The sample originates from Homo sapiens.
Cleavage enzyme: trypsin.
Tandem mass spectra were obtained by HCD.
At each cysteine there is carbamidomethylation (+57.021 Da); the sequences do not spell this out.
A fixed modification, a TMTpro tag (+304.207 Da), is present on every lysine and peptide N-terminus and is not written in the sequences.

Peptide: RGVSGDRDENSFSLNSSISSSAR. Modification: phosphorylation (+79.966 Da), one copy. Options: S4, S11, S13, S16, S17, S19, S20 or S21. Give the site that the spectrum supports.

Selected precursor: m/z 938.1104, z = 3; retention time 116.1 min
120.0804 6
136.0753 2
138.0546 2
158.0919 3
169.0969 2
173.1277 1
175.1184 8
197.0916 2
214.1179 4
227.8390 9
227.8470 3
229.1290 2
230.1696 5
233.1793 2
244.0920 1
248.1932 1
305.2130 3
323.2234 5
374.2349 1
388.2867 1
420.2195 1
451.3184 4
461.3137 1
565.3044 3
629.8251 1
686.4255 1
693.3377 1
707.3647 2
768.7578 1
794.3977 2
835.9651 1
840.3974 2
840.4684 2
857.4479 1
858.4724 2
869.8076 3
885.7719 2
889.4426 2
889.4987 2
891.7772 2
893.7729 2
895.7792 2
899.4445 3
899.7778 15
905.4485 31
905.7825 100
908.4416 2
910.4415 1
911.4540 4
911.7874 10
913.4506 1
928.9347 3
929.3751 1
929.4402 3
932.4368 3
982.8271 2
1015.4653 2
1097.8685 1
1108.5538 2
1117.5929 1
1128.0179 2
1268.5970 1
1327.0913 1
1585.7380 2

The modification must be on S4, not on S11, to fit y17^2 at 928.9347 and y15 at 1585.7380. The assignment to S4 agrees with y17^2 at 928.9347, y11 at 1108.5538 and y15 at 1585.7380, while the assignment to S13 does not. The ions y17^2 at 928.9347, y11 at 1108.5538 and y15 at 1585.7380 fit S4 and not S16. It sits on S4: RGVS(ph)GDRDENSFSLNSSISSSAR.

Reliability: confident
Annotation: [(905.4485, "prec-H3PO4^3"), (175.1184, "y1"), (120.0804, "F immonium"), (929.4402, "y17^2+i"), (158.0919, "y1-NH3"), (932.4368, "prec-NH3^3"), (305.2130, "tag ion"), (565.3044, "b8-H3PO4^2"), (928.9347, "y17^2"), (1108.5538, "y11"), (1585.7380, "y15"), (858.4724, "b6-H3PO4"), (908.4416, "y9"), (794.3977, "y8"), (707.3647, "y7"), (229.1290, "y2-NH3"), (629.8251, "b9-H3PO4^2"), (461.3137, "b1"), (686.4255, "b4-H3PO4"), (420.2195, "y4")]